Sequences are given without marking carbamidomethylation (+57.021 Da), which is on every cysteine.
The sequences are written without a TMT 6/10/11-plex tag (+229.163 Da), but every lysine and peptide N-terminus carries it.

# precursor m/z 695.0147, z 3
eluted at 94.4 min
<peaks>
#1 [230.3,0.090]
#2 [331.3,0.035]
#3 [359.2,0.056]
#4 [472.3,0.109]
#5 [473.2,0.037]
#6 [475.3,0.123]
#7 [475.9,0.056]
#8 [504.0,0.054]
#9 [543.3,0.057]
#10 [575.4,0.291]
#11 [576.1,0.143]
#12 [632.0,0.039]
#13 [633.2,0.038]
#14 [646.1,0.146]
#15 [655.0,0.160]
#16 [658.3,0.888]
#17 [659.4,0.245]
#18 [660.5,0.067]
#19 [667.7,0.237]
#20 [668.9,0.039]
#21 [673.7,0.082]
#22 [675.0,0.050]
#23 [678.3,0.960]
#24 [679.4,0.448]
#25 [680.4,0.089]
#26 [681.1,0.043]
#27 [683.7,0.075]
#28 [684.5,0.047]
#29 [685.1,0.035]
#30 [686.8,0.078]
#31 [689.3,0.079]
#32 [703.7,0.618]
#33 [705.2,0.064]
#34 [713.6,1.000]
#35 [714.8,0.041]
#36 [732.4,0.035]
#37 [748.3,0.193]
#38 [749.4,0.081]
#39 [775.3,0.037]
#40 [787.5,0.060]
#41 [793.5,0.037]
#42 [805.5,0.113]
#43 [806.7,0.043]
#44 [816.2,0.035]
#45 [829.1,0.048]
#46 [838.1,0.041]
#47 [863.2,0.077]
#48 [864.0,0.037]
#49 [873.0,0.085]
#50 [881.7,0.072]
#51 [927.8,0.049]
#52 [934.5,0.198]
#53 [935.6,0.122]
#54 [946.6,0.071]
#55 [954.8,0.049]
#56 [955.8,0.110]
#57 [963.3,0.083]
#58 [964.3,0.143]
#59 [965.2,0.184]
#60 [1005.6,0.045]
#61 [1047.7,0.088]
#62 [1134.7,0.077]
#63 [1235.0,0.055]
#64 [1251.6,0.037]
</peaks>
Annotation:
* 678.3 = y6
* 793.5 = y7 +D
* 475.3 = y8^2 +R
* 575.4 = y10^2 +AE
* 713.6 = y12^2 +FE
* 359.2 = b1 +E
* 472.3 = b2 +L
* 543.3 = b3 +A
* 658.3 = b4 +D
* 805.5 = b5 +F
* 934.5 = b6 +E
* 1005.6 = b7 +A
* 646.1 = b9^2 +ER
* 703.7 = b10^2 +D
* 838.1 = b13^2 +PAT
* 775.3 = y7-H2O
* 473.2 = b2 isotope
* 659.4 = b4 isotope
* 679.4 = y6 isotope
* 806.7 = b5 isotope
* 935.6 = b6 isotope
Candidates:
1) ELADFEAERDPATSFR (confidence 0.99)
Formula: C88[13C]4H140N23[15N]O31
Monoisotopic mass: 2082.0221 Da
Precursor mass error: +0.1 ppm
Bond coverage: 11 of 15
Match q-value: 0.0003
Protein's organism: Paratrimastix pyriformis
Measured neutral mass: 2082.022 Da

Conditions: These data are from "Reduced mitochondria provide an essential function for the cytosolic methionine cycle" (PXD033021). Sample organism: Paratrimastix pyriformis. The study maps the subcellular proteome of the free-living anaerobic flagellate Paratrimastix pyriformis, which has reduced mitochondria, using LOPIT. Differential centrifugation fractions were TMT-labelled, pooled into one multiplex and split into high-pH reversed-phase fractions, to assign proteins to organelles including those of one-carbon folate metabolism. Recorded for this sample: material: cells; tmt channels: differential centrifugation subcellular fractions (LOPIT). Proteins were cut into peptides with trypsin. Which instrument and fragmentation? Orbitrap Fusion and CID. Fragment tolerance: 0.5 m/z.